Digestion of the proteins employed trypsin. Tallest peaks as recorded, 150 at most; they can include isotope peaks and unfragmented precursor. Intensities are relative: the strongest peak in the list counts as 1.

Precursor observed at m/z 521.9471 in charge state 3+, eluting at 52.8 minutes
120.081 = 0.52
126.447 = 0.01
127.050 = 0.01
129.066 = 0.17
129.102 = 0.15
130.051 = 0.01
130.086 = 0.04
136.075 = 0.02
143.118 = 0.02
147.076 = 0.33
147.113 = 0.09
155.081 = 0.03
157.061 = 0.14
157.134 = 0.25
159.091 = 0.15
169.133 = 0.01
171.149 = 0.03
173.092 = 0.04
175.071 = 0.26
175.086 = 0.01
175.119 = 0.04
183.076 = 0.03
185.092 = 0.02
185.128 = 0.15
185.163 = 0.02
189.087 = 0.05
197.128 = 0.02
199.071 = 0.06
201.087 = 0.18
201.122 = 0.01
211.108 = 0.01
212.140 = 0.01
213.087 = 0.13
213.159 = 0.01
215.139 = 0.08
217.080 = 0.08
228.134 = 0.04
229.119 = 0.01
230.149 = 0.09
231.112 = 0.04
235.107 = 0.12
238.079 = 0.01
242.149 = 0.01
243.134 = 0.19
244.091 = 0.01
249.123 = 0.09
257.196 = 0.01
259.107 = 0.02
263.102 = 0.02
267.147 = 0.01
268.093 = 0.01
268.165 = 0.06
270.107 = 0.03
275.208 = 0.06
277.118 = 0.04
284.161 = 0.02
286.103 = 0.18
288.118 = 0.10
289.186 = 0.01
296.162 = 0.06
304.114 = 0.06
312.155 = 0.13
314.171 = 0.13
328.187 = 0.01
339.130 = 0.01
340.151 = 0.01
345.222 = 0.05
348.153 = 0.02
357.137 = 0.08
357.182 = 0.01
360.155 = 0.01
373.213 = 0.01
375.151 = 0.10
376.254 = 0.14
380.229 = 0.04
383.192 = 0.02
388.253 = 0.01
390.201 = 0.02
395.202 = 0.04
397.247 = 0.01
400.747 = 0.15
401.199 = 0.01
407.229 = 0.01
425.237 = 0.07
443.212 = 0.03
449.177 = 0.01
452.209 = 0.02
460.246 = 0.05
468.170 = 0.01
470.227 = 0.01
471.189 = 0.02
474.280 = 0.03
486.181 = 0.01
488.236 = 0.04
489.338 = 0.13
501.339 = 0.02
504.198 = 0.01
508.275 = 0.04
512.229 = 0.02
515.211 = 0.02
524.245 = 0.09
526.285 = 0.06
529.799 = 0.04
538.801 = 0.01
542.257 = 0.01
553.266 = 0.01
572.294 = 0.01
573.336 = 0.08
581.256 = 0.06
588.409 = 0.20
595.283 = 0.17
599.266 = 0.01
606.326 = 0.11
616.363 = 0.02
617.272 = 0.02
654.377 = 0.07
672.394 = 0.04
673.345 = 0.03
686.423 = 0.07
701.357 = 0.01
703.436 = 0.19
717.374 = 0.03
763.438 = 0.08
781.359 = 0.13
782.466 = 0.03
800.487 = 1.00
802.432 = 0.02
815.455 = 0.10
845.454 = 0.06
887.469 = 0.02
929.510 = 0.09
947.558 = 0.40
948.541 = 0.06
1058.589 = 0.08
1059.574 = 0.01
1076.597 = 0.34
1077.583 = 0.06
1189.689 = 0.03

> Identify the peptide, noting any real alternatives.
SSEAIEFPDVLTKK (99%)

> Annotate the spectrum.
120.08 imm. F, 129.10 y1-H2O, 130.09 y1-NH3, 147.08 a2, 147.11 y1, 157.06 b2-H2O, 157.13 internal AI-CO, 173.09 internal EA-CO, 175.07 b2, 183.08 internal EA-H2O, 185.09 internal PD-CO, 185.13 internal AI, 185.16 internal VL-CO, 189.09 internal SE-CO, 197.13 internal LT-H2O, 199.07 internal SE-H2O, 201.09 internal EA, 212.14 internal TK-H2O, 213.09 internal PD, 213.16 internal VL, 215.14 internal LT, 217.08 internal SE, 230.15 internal TK, 243.13 internal IE, 249.12 internal EF-CO, 257.20 y2-H2O, 259.11 internal EF-H2O, 270.11 internal SEA-H2O, 275.21 y2, 277.12 internal EF, 286.10 b3-H2O, 288.12 internal SEA, 296.16 internal EAI-H2O, 304.11 b3, 312.16 internal PDV, 314.17 internal EAI, 328.19 internal DVL, 357.14 b4-H2O, 360.16 internal FPD, 375.15 b4, 376.25 y3, 390.20 internal IEF, 400.75 y7++, 401.20 internal SEAI, 425.24 internal PDVL, 443.21 internal EAIE, 470.23 b5-H2O, 474.28 y8++, 488.24 b5, 489.34 y4, 526.29 internal PDVLT, 529.80 y9-H2O++, 538.80 y9++, 588.41 y5, 599.27 b6-H2O, 617.27 b6, 654.38 internal PDVLTK, 703.44 y6, 800.49 y7, 947.56 y8, 1058.59 y9-H2O, 1059.57 y9-NH3, 1076.60 y9, 1189.69 y10
Another precursor seems to contribute: DFWAEYGR (2+, m/z 522.23): 175.12 y1, 263.10 b2, 395.20 y3, 524.25 y4, 595.28 y5, 781.36 y6